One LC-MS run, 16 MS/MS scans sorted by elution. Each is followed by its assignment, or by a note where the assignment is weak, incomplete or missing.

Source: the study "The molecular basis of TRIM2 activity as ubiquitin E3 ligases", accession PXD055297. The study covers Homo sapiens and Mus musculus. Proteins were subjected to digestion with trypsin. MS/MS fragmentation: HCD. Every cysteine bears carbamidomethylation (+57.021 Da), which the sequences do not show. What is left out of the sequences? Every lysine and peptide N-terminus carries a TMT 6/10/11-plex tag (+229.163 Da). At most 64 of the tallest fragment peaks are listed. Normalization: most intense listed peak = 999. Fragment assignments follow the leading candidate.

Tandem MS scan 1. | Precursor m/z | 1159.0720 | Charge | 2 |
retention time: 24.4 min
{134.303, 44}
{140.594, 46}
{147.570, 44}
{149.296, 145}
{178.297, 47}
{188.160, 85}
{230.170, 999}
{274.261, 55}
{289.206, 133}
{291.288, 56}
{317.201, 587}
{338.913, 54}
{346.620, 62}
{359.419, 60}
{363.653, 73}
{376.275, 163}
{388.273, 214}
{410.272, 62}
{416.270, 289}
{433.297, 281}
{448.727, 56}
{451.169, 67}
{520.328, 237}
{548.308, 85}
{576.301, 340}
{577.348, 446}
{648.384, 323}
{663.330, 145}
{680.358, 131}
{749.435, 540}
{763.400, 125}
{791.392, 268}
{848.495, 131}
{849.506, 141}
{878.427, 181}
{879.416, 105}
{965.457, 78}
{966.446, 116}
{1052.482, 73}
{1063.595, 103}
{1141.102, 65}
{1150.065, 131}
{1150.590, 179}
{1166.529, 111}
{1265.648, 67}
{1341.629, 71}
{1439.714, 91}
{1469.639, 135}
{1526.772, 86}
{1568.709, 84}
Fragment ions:
y1	376.275
y2	433.297
y3	520.328
y4	577.348
y5	648.384
y6	749.435
y7	848.495
y11	1265.648
y13	1439.714
b1	317.201
b2	416.270
b3	576.301
b4	663.330
b5	791.392
b6	878.427
b7	965.457
b8	1052.482
b9	1166.529
b12	1469.639
b13	1568.709
a1	289.206
a2	388.273
a3	548.308
a5	763.400
p-H2O(2+)	1150.065
tag ion	230.170
y7+i	849.506
What it could be:
1. SVCSQSSSNSSQ[+0.9840]VTAGSGK (45%)
2. SVCSQSSSN[+0.9840]SSQVTAGSGK (40%)

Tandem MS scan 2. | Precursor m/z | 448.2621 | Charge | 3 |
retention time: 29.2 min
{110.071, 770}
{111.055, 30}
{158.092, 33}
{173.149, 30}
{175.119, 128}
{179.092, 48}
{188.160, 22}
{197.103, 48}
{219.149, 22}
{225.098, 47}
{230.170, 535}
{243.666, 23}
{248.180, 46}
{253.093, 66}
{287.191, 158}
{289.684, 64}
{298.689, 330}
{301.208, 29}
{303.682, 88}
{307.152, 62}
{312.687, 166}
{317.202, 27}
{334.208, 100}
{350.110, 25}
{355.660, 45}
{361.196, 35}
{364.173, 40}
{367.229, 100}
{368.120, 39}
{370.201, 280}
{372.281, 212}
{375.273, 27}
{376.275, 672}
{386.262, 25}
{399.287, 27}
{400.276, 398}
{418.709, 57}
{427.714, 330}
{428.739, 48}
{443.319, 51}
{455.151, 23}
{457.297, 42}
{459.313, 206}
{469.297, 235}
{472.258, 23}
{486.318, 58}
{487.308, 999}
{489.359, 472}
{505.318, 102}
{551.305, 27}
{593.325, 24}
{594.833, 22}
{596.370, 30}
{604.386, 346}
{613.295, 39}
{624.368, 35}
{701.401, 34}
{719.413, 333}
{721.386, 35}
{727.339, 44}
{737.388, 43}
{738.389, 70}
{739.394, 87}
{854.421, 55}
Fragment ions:
y1	376.275
y2	489.359
y3	604.386
y4	719.413
y5(2+)	428.739
y6(2+)	472.258
b1	287.191
b2	400.276
b3	487.308
b4	624.368
b4(2+)	312.687
b5	739.394
b5(2+)	370.201
b6	854.421
b6(2+)	427.714
y4-H2O	701.401
b3-H2O	469.297
b4-H2O(2+)	303.682
b5-H2O	721.386
b5-H2O(2+)	361.196
b6-H2O(2+)	418.709
a2	372.281
a3	459.313
a4	596.370
SH-CO internal	197.103
SH internal	225.098
HD internal	253.093
HDD internal	368.120
SHDD internal	455.151
imm H	110.071
tag ion	230.170
What it could be:
1. GISHDDLK (99%)
Cleavages seen: 7 of 7

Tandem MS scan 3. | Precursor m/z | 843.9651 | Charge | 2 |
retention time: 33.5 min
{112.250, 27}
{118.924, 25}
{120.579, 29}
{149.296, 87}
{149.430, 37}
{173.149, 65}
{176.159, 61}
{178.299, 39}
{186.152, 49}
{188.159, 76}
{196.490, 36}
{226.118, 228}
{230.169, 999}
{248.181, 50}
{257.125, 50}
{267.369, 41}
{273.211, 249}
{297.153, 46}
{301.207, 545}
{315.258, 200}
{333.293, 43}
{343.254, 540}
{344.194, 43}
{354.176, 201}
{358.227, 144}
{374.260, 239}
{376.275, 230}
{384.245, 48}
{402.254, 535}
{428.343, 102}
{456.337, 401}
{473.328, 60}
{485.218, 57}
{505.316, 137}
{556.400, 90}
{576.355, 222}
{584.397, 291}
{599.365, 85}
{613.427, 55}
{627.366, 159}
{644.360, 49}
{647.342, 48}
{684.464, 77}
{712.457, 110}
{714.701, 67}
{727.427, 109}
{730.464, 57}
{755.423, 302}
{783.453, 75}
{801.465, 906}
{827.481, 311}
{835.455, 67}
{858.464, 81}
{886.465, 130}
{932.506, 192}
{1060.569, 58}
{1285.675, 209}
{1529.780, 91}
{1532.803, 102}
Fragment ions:
y1	376.275
y2	505.316
y3	576.355
y5	801.465
y6	932.506
y7	1060.569
y9	1285.675
b1	301.207
b2	402.254
b4	627.366
b5	755.423
b6	886.465
y5-H2O	783.453
b2-H2O	384.245
a1	273.211
a2	374.260
a5	727.427
a6	858.464
p-NH3(2+)	835.455
PQ internal	226.118
QQ internal	257.125
PQA internal	297.153
PQQ internal	354.176
PQQM internal	485.218
tag ion	230.169
What it could be:
1. ATPQQMPQAEK (99%)
Cleavages seen: 8 of 10

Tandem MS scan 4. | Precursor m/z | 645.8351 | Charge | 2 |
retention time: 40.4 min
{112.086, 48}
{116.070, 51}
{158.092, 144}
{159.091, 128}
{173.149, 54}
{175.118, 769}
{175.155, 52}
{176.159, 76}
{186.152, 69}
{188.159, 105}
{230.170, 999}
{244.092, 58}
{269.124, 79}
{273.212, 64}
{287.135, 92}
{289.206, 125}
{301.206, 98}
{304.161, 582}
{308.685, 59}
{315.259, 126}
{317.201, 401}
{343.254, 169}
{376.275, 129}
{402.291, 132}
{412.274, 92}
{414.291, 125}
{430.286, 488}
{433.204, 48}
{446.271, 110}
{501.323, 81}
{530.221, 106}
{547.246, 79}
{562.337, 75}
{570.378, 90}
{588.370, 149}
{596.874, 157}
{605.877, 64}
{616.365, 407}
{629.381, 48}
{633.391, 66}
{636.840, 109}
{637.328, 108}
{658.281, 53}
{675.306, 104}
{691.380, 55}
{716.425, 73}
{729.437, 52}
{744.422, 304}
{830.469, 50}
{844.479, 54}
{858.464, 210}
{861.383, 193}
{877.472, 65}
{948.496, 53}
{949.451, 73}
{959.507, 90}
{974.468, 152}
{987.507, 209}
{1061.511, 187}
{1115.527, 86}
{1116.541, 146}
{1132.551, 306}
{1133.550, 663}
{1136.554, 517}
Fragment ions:
y1	175.118
y2	304.161
y3	433.204
y4	547.246
y5	675.306
y6	861.383
y7	974.468
b1	317.201
b2	430.286
b3	616.365
b4	744.422
b5	858.464
b6	987.507
b7	1116.541
y1-NH3	158.092
y2-NH3	287.135
y4-NH3	530.221
y5-NH3	658.281
b2-H2O	412.274
a1	289.206
a2	402.291
a3	588.370
a4	716.425
a5	830.469
a6	959.507
NE internal	244.092
imm R-NH3	112.086
imm W	159.091
tag ion	230.170
What it could be:
1. SLWQNEER (99%)
Cleavages seen: 7 of 7

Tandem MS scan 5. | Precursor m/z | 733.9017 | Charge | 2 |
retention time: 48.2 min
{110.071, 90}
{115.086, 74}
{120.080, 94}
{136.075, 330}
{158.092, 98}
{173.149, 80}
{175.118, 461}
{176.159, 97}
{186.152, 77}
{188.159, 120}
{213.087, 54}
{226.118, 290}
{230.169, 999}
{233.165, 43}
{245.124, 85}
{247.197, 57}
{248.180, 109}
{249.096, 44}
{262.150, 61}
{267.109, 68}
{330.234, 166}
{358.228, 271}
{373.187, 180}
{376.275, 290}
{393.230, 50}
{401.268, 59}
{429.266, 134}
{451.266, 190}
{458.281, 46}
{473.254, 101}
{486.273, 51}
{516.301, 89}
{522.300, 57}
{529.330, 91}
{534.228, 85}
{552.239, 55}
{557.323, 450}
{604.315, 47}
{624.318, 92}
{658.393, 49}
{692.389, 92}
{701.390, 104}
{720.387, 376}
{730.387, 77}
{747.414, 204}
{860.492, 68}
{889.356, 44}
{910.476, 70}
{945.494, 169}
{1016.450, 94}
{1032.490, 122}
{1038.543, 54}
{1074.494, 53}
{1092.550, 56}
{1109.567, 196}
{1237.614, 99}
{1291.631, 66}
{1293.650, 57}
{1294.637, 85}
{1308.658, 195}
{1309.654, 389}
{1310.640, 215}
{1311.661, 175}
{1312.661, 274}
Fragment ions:
y1	175.118
y2	262.150
y4	522.300
y6	747.414
y7	910.476
y8	1038.543
y9	1109.567
b1	358.228
b2	429.266
b3	557.323
b4	720.387
b6	945.494
y1-NH3	158.092
y2-NH3	245.124
y6-NH3	730.387
a1	330.234
a2	401.268
a3	529.330
a4	692.389
PQF internal	373.187
PQFI internal	486.273
imm F	120.080
imm Y	136.075
tag ion	230.169
What it could be:
1. QAQYPQFISR (99%)
Cleavages seen: 7 of 9

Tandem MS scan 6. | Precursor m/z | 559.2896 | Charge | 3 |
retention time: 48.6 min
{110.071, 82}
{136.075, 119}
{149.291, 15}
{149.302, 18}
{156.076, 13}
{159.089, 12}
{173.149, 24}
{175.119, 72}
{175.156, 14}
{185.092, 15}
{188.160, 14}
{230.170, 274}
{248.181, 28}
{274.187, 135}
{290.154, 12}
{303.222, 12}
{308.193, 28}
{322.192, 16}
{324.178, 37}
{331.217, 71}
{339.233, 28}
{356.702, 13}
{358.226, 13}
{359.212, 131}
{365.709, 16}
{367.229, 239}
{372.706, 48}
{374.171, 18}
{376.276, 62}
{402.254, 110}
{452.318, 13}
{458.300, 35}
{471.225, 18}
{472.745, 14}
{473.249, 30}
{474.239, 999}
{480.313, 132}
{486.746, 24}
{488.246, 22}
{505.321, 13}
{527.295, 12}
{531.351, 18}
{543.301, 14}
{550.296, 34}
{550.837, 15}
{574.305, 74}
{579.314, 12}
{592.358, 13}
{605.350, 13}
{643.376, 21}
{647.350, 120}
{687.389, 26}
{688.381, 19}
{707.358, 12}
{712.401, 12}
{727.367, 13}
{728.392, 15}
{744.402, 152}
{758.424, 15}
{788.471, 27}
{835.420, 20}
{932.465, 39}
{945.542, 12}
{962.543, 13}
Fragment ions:
y1	175.119
y2	274.187
y4	550.296
y5	647.350
y5(2+)	324.178
y6	744.402
y6(2+)	372.706
b1	367.229
b2	480.313
b3	643.376
b3(2+)	322.192
b4(2+)	365.709
b6	932.465
b4-H2O	712.401
b4-H2O(2+)	356.702
a1	339.233
a2	452.318
PFE internal	374.171
PPFE internal	471.225
imm H	110.071
imm Y	136.075
tag ion	230.170
What it could be:
1. HIYSSDPPFEVR (99%)
Cleavages seen: 9 of 11

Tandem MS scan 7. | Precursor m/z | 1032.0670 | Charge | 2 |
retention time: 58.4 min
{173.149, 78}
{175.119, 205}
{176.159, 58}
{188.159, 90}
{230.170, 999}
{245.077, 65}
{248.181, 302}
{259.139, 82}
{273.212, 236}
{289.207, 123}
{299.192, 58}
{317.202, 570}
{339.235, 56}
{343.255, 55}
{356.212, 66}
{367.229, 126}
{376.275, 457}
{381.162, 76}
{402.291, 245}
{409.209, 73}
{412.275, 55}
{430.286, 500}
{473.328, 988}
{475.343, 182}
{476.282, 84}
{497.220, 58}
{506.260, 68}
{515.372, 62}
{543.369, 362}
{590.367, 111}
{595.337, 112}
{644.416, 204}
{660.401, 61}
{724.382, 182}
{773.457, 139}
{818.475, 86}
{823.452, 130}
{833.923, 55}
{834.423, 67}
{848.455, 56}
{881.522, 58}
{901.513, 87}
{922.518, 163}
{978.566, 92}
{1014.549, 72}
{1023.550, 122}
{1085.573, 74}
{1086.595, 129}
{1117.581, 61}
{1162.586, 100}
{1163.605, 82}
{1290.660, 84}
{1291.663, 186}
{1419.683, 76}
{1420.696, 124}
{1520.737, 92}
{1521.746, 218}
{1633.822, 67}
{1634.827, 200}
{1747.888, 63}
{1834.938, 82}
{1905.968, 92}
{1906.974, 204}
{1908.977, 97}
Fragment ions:
y1	175.119
y4	476.282
y6	660.401
y8	818.475
y11	1162.586
y12	1290.660
y13	1419.683
y14	1520.737
y15	1633.822
b1	317.202
b2	430.286
b3	543.369
b4	644.416
b5	773.457
b6	901.513
b8	1117.581
y2-NH3	259.139
b2-H2O	412.275
a1	289.207
a2	402.291
a3	515.372
p-NH3(2+)	1023.550
tag ion	230.170
y13+i	1420.696
What it could be:
1. SILTEQESQASAITVTR (90%)
Cleavages seen: 11 of 16

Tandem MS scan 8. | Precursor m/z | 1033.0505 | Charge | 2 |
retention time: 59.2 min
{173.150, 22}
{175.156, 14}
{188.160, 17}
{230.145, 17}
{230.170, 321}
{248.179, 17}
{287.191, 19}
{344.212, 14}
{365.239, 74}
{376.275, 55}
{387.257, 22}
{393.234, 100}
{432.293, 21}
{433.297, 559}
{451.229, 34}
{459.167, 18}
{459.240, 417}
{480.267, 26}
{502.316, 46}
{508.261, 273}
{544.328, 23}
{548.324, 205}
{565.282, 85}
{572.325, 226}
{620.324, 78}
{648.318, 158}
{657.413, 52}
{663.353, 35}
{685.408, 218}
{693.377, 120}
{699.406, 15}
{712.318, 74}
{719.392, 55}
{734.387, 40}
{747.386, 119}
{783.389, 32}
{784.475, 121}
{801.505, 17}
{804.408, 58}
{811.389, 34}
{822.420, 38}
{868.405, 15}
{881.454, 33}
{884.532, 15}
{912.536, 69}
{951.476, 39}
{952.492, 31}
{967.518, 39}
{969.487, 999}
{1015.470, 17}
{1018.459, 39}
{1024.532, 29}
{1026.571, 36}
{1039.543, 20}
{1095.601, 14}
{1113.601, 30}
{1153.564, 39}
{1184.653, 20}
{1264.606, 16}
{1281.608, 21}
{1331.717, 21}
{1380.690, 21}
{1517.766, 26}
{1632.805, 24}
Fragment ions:
y1	376.275
y2	433.297
y3	548.324
y4	663.353
y5	734.387
y6	881.454
y7	952.492
y9	1153.564
y10	1281.608
y11	1380.690
y12(2+)	747.386
b1	287.191
b2	344.212
b3	459.240
b4	572.325
b5	685.408
b6	784.475
b7	912.536
b8	1026.571
b9	1113.601
b10	1184.653
b11	1331.717
b13	1517.766
b14	1632.805
y10-NH3	1264.606
b9-H2O	1095.601
a4	544.328
a5	657.413
p-NH3(2+)	1024.532
tag ion	230.170
What it could be:
1. GGDIIVQNSAFADN[+0.9840]GK (99%)
Cleavages seen: 15 of 15

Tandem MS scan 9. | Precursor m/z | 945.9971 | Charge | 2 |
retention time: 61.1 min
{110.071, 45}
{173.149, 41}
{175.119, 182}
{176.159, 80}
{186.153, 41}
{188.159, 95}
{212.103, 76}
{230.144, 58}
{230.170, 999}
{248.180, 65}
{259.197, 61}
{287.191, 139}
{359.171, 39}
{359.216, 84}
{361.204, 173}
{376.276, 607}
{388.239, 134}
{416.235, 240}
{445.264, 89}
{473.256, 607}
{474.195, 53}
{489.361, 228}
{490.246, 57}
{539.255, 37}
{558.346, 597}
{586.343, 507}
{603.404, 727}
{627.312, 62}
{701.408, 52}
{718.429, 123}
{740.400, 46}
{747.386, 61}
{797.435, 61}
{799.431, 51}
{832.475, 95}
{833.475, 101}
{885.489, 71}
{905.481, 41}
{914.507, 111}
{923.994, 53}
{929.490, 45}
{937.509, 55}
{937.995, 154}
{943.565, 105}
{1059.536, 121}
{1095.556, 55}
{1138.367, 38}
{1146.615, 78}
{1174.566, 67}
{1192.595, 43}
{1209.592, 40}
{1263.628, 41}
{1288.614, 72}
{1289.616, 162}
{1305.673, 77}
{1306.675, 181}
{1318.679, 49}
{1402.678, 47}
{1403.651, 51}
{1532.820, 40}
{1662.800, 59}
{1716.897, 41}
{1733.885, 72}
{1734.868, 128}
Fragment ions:
y1	376.276
y2	489.361
y3	603.404
y4	718.429
y5	832.475
y9	1305.673
b1	287.191
b2	416.235
b3	473.256
b4	586.343
b6	797.435
b8	1059.536
b10	1288.614
y4-NH3	701.408
y6-H2O	929.490
a1	259.197
a2	388.239
a3	445.264
a4	558.346
PN internal	212.103
PNF internal	359.171
tag ion	230.170
y5+i	833.475
What it could be:
1. GEGLPNFDNN[+0.9840]NIK (98%)
Cleavages seen: 10 of 12

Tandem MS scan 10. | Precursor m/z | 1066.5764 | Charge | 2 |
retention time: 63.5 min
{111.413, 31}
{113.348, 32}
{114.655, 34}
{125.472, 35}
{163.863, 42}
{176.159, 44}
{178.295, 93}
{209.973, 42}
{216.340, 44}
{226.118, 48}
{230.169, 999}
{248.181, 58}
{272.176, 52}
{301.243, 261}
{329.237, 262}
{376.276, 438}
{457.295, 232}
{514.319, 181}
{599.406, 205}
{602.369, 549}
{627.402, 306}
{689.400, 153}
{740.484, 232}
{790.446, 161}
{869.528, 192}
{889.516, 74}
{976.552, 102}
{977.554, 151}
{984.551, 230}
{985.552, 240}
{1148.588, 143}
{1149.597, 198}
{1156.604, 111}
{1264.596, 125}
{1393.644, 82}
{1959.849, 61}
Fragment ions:
y1	376.276
y3	602.369
y4	689.400
y5	790.446
y6	889.516
y7	976.552
y9	1148.588
b1	329.237
b2	457.295
b3	514.319
b4	627.402
b5	740.484
b6	869.528
b7	984.551
b9	1156.604
a1	301.243
a4	599.406
tag ion	230.169
b7+i	985.552
y9+i	1149.597
What it could be:
1. VQGLLEN[+0.9840]GDSVTSPEK (90%)
Cleavages seen: 13 of 15

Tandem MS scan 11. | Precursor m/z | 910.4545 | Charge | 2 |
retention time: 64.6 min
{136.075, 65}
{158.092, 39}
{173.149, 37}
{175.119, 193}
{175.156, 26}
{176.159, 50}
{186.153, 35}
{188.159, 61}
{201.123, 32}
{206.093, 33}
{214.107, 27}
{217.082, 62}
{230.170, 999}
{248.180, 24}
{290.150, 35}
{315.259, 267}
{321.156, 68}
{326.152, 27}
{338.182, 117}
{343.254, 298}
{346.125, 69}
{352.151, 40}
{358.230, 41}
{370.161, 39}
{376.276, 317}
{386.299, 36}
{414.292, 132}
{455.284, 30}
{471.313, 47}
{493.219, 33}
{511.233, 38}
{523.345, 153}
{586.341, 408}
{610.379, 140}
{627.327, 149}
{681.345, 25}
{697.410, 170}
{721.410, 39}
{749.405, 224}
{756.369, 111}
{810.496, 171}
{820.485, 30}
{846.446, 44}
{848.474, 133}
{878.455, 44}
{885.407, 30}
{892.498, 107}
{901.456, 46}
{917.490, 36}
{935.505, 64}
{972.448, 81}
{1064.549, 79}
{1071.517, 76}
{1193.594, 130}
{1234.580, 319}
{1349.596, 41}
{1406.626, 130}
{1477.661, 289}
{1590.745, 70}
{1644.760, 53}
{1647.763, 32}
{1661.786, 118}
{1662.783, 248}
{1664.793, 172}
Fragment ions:
y1	175.119
y2	338.182
y4	627.327
y5	756.369
y6	885.407
y7	972.448
y8	1071.517
y9	1234.580
y10	1349.596
y11	1406.626
y12	1477.661
b1	343.254
b2	414.292
b3	471.313
b4	586.341
b5	749.405
b6	848.474
b7	935.505
b8	1064.549
b9	1193.594
y1-NH3	158.092
y2-NH3	321.156
y3-NH3	511.233
b7-H2O	917.490
a1	315.259
a2	386.299
a5	721.410
p-H2O(2+)	901.456
SE internal	217.082
VW[+3.9949] internal	290.150
SEE internal	346.125
imm Y	136.075
tag ion	230.170
What it could be:
1. IAGDYVSEEVW[+3.9949]YR (90%)
Cleavages seen: 11 of 12

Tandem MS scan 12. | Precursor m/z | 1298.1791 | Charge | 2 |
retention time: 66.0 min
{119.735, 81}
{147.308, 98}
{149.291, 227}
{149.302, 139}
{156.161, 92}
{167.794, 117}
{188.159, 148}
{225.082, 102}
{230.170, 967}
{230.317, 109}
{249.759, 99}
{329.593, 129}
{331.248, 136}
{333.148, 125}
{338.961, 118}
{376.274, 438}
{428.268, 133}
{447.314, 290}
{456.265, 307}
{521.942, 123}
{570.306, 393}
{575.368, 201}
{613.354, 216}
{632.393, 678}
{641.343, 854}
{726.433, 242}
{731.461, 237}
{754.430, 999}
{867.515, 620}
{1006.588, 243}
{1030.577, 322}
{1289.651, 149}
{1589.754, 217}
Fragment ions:
y1	376.274
y2	447.314
y3	575.368
y4	632.393
y5	731.461
y7	1006.588
b2	456.265
b3	570.306
b4	641.343
b5	754.430
b6	867.515
b7	1030.577
b12	1589.754
a2	428.268
a4	613.354
a5	726.433
p-NH3(2+)	1289.651
tag ion	230.170
What it could be:
1. PENAIIYSNNEDFQVGQAK (99%)
Cleavages seen: 12 of 18

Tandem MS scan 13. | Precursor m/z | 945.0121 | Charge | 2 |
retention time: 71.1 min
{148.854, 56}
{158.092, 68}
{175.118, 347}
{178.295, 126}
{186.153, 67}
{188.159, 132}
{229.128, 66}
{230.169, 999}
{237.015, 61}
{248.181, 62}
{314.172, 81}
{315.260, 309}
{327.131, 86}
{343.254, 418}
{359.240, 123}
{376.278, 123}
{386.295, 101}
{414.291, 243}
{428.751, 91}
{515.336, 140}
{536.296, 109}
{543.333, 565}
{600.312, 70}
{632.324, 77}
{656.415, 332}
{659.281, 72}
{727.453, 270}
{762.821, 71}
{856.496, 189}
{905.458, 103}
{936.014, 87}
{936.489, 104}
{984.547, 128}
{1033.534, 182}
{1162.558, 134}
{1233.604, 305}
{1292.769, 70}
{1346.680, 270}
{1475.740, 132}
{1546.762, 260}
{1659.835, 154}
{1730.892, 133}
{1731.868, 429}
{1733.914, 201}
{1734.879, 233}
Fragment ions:
y1	175.118
y3	359.240
y9	905.458
y10	1033.534
y11	1162.558
y12	1233.604
y13	1346.680
y14	1475.740
y15	1546.762
b1	343.254
b2	414.291
b3	543.333
b4	656.415
b5	727.453
b6	856.496
b7	984.547
y1-NH3	158.092
y2-NH3	229.128
a1	315.260
a2	386.295
a3	515.336
p-H2O(2+)	936.014
p-NH3(2+)	936.489
AEL internal	314.172
tag ion	230.169
What it could be:
1. LAELAEQSSTAAELAR (99%)
Cleavages seen: 9 of 15

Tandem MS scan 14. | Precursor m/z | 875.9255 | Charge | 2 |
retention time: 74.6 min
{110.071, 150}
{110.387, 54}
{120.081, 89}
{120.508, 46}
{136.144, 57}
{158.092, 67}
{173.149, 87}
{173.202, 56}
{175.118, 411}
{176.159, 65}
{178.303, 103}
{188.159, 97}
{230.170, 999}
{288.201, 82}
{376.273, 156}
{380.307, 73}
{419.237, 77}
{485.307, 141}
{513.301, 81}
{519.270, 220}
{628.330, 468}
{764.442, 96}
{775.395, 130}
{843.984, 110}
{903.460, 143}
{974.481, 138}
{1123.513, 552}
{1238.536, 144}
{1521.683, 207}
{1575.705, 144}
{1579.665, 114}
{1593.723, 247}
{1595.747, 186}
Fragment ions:
y1	175.118
y2	288.201
y4	519.270
y9	1123.513
y10	1238.536
b2	513.301
b3	628.330
b4	775.395
b5	903.460
b6	974.481
y1-NH3	158.092
a2	485.307
imm F	120.081
tag ion	230.170
What it could be:
1. PWDFQAEECALR (99%)
Cleavages seen: 8 of 11

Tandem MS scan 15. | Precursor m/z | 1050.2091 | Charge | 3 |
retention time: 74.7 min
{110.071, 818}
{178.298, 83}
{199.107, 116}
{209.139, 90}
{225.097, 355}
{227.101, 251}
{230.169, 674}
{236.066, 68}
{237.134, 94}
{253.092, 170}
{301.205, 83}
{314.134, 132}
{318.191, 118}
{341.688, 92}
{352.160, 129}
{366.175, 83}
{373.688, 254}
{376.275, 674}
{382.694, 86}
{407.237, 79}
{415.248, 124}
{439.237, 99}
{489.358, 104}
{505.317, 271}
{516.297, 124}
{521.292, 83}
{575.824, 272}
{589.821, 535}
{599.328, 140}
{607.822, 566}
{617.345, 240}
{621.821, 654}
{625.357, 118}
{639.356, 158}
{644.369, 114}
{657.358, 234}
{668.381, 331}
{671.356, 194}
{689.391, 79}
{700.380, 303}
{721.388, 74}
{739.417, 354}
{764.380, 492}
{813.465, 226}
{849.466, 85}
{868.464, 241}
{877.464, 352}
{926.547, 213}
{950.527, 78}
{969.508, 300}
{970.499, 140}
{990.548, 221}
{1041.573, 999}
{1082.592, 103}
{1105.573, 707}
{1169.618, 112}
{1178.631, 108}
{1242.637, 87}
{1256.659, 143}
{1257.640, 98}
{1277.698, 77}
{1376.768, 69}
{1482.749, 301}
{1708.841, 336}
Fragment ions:
y1	376.275
y2	505.317
y3	668.381
y4	739.417
y5	868.464
y6	969.508
y7	1082.592
y8	1169.618
y9	1256.659
y11	1482.749
y13	1708.841
b1	301.205
b3	415.248
b4	516.297
b5	617.345
b6	764.380
b7	877.464
b8	990.548
b9	1105.573
b10	1242.637
b10(2+)	621.821
b11(2+)	671.356
y20-H2O(2+)	1257.640
b5-H2O	599.328
b6-CH4SO	700.380
b7-CH4SO	813.465
b8-CH4SO	926.547
b9-CH4SO	1041.573
b10-CH4SO	1178.631
b11-CH4SO	1277.698
b12-CH4SO	1376.768
a7	849.466
PE-CO internal	199.107
HV-CO internal	209.139
DH-CO internal	225.097
PE internal	227.101
HV internal	237.134
DH internal	253.092
PES internal	314.134
DHV internal	352.160
IDH internal	366.175
imm H	110.071
tag ion	230.169
What it could be:
1. AGGTTM[+15.9949]IIDHVVPEPESSLTEAYEK (99%)
Cleavages seen: 21 of 24

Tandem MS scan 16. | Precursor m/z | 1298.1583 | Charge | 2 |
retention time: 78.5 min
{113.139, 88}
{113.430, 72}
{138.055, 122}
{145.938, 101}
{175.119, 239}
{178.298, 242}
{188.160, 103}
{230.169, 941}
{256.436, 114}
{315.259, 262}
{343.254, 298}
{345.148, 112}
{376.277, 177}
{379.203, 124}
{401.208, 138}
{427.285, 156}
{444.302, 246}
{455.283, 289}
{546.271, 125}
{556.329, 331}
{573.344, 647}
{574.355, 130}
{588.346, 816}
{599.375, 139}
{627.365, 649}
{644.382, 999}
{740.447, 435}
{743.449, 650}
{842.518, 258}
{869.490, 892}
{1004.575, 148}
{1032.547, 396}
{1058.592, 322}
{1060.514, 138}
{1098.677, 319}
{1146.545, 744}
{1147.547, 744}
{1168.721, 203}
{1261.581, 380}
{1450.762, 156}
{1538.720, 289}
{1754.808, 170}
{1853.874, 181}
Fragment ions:
y1	175.119
y6	588.346
y12	1146.545
y13	1261.581
b1	343.254
b2	444.302
b3	573.344
b4	644.382
b5	743.449
b6	842.518
b8	1058.592
a1	315.259
tag ion	230.169
y12+i	1147.547
What it could be:
1. LTEAVVTDYLN[+0.9840]SGNANDAVSGVR (75%)
2. LTEAVVTDYLNSGN[+0.9840]ANDAVSGVR (10%)
3. LTEAVVTDYLNSGNAN[+0.9840]DAVSGVR (10%)